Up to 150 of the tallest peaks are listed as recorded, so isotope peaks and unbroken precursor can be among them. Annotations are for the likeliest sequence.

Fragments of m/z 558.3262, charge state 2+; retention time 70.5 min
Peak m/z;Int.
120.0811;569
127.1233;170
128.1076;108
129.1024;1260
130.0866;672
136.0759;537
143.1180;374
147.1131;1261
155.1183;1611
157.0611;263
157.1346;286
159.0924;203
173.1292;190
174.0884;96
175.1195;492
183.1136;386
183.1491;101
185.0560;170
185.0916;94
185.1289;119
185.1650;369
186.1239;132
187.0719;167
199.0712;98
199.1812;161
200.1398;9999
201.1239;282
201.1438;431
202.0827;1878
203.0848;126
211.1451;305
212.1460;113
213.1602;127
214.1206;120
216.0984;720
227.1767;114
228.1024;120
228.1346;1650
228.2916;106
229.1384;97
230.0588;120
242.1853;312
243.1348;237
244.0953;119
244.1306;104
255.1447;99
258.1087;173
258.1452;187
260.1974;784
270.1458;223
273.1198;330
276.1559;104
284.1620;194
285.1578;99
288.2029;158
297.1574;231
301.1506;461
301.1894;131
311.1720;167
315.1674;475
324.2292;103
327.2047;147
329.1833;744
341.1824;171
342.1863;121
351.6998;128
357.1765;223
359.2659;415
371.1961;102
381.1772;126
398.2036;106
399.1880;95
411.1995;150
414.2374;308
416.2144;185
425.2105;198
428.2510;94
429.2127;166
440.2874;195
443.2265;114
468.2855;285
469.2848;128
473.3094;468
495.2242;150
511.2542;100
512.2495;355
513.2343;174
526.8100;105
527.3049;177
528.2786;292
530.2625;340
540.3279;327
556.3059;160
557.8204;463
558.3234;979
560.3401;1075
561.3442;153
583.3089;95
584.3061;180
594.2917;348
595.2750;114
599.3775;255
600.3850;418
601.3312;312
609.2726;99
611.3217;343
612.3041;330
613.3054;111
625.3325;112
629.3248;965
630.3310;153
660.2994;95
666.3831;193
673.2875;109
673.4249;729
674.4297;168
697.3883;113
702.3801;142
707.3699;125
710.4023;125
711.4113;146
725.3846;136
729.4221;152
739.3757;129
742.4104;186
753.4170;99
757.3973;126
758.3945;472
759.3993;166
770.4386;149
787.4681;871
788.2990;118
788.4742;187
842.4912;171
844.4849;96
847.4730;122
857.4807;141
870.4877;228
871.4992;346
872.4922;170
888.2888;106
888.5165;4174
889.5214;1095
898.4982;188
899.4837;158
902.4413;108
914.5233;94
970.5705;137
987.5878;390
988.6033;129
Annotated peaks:
y1-H2O: 129.10
y1-NH3: 130.09
y1: 147.11
internal-VT-CO: 173.13
internal-SN-CO: 174.09
internal-VT-H2O: 183.11
internal-VL-CO: 185.17
internal-NV-CO: 186.12
a2: 200.14
internal-VT: 201.12
a2 13C: 201.14
internal-SN: 202.08
internal-SN 13C: 203.08
internal-VL: 213.16
internal-NV: 214.12
internal-TN: 216.10
b2: 228.13
b2 13C: 229.14
y2-H2O: 242.19
y2: 260.20
internal-VTN-H2O: 297.16
internal-SNV: 301.15
a3: 301.19
b3-H2O: 311.17
internal-VTN: 315.17
internal-NVL: 327.20
b3: 329.18
y3: 359.27
internal-LSNV: 414.24
internal-TNLS: 416.21
b4-H2O: 425.21
internal-VTNL: 428.25
internal-NLSN: 429.21
b4: 443.23
y4: 473.31
b5: 556.31
precursor²⁺: 558.32
y5: 560.34
y5 13C: 561.34
b6-H2O: 625.33
y6: 673.42
y6 13C: 674.43
b7-H2O: 739.38
y7-NH3: 770.44
y7: 787.47
y7 13C: 788.47
y8: 888.52
y8 13C: 889.52
y9: 987.59
Peptide call: (+57.02)-AVTNLSNVLK
ID confidence: strong, 85%
Molecular formula: C48H86N14O16 | Calculated mass: 1114.6346 Da | Error: +2.9 ppm | Backbone bonds with an ion: 9 of 9 | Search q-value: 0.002 | Residues whose order the peaks leave open: none

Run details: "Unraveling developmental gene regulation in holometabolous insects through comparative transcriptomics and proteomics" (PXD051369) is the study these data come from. The sample originates from Bombyx mori. Recorded for this sample: material: whole animal; time: pupa, day 3 post-pupation; stage: pupa. Proteolysis was carried out with trypsin. Acquired on Orbitrap Exploris 480 with HCD.